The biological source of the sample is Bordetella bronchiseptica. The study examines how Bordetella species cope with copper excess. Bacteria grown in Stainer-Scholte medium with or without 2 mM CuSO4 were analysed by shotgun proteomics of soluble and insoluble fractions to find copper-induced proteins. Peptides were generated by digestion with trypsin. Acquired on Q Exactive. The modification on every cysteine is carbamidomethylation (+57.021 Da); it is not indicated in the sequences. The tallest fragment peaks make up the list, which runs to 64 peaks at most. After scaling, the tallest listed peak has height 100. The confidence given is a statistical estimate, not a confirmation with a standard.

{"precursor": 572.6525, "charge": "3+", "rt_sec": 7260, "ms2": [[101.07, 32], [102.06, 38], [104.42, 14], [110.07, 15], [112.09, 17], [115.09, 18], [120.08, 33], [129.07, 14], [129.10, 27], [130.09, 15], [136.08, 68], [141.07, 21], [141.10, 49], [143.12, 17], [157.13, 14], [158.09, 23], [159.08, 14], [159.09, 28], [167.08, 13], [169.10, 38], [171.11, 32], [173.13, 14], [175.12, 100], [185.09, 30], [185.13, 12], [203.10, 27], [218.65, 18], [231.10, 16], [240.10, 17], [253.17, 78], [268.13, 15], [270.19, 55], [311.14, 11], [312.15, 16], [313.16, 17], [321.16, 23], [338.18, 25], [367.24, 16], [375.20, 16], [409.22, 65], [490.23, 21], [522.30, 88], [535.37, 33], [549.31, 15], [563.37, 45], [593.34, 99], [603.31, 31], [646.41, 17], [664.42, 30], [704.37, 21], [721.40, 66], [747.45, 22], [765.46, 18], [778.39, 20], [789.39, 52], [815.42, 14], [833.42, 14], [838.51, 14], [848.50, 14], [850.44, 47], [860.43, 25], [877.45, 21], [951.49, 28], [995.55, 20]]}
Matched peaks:
101.07 imm(Q)
102.06 imm(E)
112.09 imm(R-17)
136.08 imm(Y)
157.13 internal AL-28
158.09 y1-17
175.12 y1
185.09 internal TT-18
185.13 internal AL
203.10 internal TT
231.10 internal TE
253.17 b2-17
270.19 b2
321.16 y2-17
338.18 y2
367.24 b3
409.22 y3
522.30 y4
535.37 a5
563.37 b5
593.34 y5
646.41 b6-18
664.42 b6
704.37 y6-17
721.40 y6
747.45 b7-18
765.46 b7
833.42 y7-17
848.50 b8-18
850.44 y7
951.49 y8
995.55 b9
Candidate: LRPPVTTTEQALAYR - very high
Calculated monoisotopic mass: 1714.9366 Da
From protein: Dihydroorotase (pyrC_1, A0ABR4RA42)
Position in protein: 47-61
Organism: Bordetella bronchiseptica
Observed mass: 1714.936 Da
Order taken from the database: L1-R2, P4-V5